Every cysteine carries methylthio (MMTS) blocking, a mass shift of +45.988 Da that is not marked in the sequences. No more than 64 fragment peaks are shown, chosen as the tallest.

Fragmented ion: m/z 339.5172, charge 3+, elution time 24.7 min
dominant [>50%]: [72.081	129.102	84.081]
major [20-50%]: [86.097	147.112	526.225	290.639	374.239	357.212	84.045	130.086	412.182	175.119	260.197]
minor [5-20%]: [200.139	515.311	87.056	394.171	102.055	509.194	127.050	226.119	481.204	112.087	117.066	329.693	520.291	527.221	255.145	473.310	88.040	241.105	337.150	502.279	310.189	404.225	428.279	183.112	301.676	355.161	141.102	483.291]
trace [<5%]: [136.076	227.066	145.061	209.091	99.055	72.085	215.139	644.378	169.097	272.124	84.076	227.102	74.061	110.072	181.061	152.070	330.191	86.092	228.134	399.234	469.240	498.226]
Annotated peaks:
* 147.112 = y1
* 74.061 = y1++
* 260.197 = y2
* 374.239 = y3
* 473.310 = y4
* 644.378 = y6
* 129.102 = y1-H2O
* 130.086 = y1-NH3
* 357.212 = y3-NH3
* 227.066 = b2-H2O
* 355.161 = b3-H2O
* 412.182 = b4-H2O
* 526.225 = b5-H2O
* 102.055 = a1
* 200.139 = internal NL-CO
* 228.134 = internal NL
* 399.234 = internal KGNV
* 72.081 = imm(V)
* 84.045 = imm(E-H2O)
* 84.081 = imm(K-NH3)
* 86.097 = imm(L/I)
* 87.056 = imm(N)
* 88.040 = imm(D)
Top hit: EDKGNVNLK
Confidence in the match: 98%
Molecular formula: C42H73N13O16 | Monoisotopic mass: 1015.5298 Da | Share of listed intensity explained: 64% | Backbone bonds with an ion: 5 of 8 | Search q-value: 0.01 | Protein's organism: Saccharomyces cerevisiae | Precursor neutral mass: 1015.530 Da | Residues whose order the peaks leave open: E1-K3, G4-N5

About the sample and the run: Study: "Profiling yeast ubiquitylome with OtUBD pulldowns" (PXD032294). Organism: Saccharomyces cerevisiae. Experimental condition: material: whole cell lysate, affinity pulldown eluate; medium: YPD; time: mid-exponential phase. Proteins were subjected to digestion with trypsin. The instrument was Q Exactive.